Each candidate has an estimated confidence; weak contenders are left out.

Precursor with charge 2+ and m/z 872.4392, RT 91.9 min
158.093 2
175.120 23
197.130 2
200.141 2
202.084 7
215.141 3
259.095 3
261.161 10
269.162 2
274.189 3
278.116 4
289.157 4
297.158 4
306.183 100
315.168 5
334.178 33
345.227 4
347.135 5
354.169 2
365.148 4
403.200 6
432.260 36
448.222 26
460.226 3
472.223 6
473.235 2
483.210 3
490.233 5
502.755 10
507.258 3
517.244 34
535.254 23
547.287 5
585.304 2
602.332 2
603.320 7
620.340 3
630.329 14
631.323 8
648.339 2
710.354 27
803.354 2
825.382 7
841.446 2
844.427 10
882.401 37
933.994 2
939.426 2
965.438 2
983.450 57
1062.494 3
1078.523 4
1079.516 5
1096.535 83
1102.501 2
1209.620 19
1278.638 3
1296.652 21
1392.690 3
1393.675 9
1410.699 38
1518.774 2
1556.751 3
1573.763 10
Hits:
1. [Carbamidomethyl]-LYNSILTGDYDSAVR (likely, 70%)
2. something unlisted (unlikely, 30%)
Fragment ions: 175.120 = y1 | 274.189 = y2 | 345.227 = y3 | 432.260 = y4 | 547.287 = y5 | 710.354 = y6 | 825.382 = y7 | 882.401 = y8 | 983.450 = y9 | 1096.535 = y10 | 1209.620 = y11 | 1296.652 = y12 | 1410.699 = y13 | 1573.763 = y14 | 334.178 = b2 | 448.222 = b3 | 535.254 = b4 | 648.339 = b5 | 158.093 = y1-NH3 | 965.438 = y9-H2O | 1078.523 = y10-H2O | 1079.516 = y10-NH3 | 1278.638 = y12-H2O | 1392.690 = y13-H2O | 1393.675 = y13-NH3 | 517.244 = b4-H2O | 630.329 = b5-H2O | 306.183 = a2 | 507.258 = a4 | 620.340 = a5 | 197.130 = int(LT-H2O) | 202.084 = int(NS) | 215.141 = int(LT) | 278.116 = int(YN) | 297.158 = int(NSI-H2O) | 315.168 = int(NSI) | 347.135 = int(YNS-H2O) | 365.148 = int(YNS)

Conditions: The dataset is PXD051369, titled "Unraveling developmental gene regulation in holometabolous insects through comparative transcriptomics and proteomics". Organism(s): Bombyx mori. Digested with trypsin. Spectra were recorded on Orbitrap Exploris 480 using HCD fragmentation.